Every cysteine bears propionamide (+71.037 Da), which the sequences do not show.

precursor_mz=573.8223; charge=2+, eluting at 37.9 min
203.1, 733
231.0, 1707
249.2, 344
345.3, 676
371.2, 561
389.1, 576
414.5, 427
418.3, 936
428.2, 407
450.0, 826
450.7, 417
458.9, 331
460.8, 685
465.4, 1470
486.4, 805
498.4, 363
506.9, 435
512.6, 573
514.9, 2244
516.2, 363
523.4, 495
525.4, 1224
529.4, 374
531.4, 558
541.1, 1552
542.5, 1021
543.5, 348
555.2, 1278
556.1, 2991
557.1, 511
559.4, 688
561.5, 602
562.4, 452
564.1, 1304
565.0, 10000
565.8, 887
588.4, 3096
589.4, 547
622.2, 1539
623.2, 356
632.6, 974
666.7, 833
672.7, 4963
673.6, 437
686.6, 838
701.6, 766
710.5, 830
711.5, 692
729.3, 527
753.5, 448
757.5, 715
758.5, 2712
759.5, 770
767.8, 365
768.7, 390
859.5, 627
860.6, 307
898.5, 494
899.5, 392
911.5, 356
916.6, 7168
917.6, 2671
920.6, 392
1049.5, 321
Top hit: TEGTGLGLSIAK, confident, 99%
Modified residues: none
Molecular formula: C49H87N13O18
Calculated monoisotopic mass: 1145.6292 Da
Precursor error: +0.7 ppm
Share of listed intensity explained: 51%
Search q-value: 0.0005
Observed mass: 1145.630 Da
Ions assigned: a2 = 203.1, b2 = 231.0, b4-H2O = 371.2, b4 = 389.1, y4 = 418.3, b5-H2O = 428.2, y10-H2O²⁺ = 450.0, y10²⁺ = 458.9, y11²⁺ = 523.4, y5 = 531.4, b6 = 559.4, parent-H2O²⁺ = 565.0, y6 = 588.4, y6 13C = 589.4, y7 = 701.6, b8 = 729.3, y8 = 758.5, y8 13C = 759.5, y9 = 859.5, y9 13C = 860.6, y10-H2O = 898.5, b10-H2O = 911.5, y10 = 916.6, y10 13C = 917.6

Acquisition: Experimental condition: run type: fraction series; organism: Methanosaeta and Candidatus Velamenicoccus archaeovorus (enrichment culture); material: cells; medium: methanogenic medium with limonene as carbon source; fraction: gel slice 01. The proteins underwent trypsin digestion. Tandem mass spectra were obtained on LTQ Orbitrap Velos by means of CID fragmentation. The fragment scans are low resolution (about ±0.5 m/z).